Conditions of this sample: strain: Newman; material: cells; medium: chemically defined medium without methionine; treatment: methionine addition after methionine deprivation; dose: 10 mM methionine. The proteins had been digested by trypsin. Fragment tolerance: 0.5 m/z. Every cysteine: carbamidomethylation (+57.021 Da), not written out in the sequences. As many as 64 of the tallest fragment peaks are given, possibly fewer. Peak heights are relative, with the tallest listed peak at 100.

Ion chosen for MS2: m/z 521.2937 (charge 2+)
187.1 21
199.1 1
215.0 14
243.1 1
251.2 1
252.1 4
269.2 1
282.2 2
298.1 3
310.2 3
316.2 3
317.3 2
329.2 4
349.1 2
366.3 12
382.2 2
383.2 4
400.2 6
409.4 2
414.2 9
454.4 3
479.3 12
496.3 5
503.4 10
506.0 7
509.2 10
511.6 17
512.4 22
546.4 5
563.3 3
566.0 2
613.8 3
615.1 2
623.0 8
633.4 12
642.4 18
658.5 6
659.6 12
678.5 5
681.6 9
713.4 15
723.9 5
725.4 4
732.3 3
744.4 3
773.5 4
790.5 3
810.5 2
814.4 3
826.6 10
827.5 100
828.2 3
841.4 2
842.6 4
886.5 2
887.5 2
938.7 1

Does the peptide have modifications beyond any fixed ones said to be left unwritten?
Yes, the peptide carries a heavy SILAC label on K9.

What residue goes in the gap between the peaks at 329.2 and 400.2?
The separation is 71.0, consistent with alanine (A) at residue mass 71.0.

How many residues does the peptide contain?
9 residues.

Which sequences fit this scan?
TINAYLNPK[Label:13C(6)15N(2)]
Match confidence: very high

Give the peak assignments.
a(2) at 187.1, b(2) at 215.0, y(2) at 252.1, b(3) at 329.2, y(3) at 366.3, b(4)-H2O at 382.2, b(4)-NH3 at 383.2, b(4) at 400.2, y(7)^2 at 414.2, y(4) at 479.3, p-H2O^2 at 512.4, b(5)-NH3 at 546.4, b(5) at 563.3, y(5) at 642.4, b(6)-H2O at 658.5, y(6) at 713.4, b(7) at 790.5, y(7) at 827.5, b(8) at 887.5

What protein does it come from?
CamS sex pheromone cAM373 (camS, A0A0H3KHJ9), residues 111 to 119.

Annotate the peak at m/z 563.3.
m/z 563.3 is b(5): the first 5 residues (TINAY), charge 1+.

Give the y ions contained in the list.
y2, y3, y4, y5, y6 and y7.

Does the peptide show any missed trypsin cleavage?
It has none.